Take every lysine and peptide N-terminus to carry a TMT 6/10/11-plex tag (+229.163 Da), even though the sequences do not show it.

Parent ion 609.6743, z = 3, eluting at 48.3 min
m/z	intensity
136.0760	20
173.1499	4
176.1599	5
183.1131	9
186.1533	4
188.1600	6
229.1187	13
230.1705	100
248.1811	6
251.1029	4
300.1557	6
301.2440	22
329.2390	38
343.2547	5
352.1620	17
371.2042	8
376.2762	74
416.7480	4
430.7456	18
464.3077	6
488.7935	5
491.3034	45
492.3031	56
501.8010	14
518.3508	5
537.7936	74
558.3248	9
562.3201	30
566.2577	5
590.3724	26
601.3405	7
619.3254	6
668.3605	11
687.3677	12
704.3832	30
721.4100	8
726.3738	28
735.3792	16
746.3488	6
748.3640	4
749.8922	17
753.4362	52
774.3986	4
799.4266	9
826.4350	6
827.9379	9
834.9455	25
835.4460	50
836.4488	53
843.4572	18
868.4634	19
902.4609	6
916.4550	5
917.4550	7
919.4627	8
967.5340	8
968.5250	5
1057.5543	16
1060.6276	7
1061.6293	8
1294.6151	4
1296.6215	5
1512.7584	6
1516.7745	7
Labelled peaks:
376.2762,y1
491.3034,y2
590.3724,y3
753.4362,y4
868.4634,y5
967.5340,y6
562.3201,y7^2
668.3605,y9^2
749.8922,y10^2
329.2390,b1
492.3031,b2
704.3832,b4
430.7456,b5^2
537.7936,b7^2
619.3254,b8^2
726.3738,b10^2
843.4572,b5-NH3
1057.5543,b7-NH3
301.2440,a1
464.3077,a2
371.2042,internal DRV
746.3488,internal PDRVDY
136.0760,immonium Y
230.1705,intact tag
Putative peptide: VYPDRVDYVDK (prob. 0.99)
PTMs: only the fixed ones
Formula: C78[13C]8H133N17[15N]2O24
Share of listed intensity explained: 65%
Cleavages seen: 9 of 10
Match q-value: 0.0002
Order not shown by the fragments: P3-D4

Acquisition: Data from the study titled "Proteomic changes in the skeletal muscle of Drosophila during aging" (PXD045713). The material is from Drosophila melanogaster. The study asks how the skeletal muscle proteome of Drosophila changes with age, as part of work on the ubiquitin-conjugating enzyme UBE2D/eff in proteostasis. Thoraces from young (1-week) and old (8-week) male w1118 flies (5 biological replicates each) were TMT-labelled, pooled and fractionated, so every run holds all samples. Sample details: run type: fraction series; strain: w1118; material: thorax (skeletal muscle), male; mixed conditions: age 1 week and 8 weeks; fraction: 15. Proteins were proteolysed with trypsin. The spectra come from Orbitrap Fusion, and fragmentation was by HCD.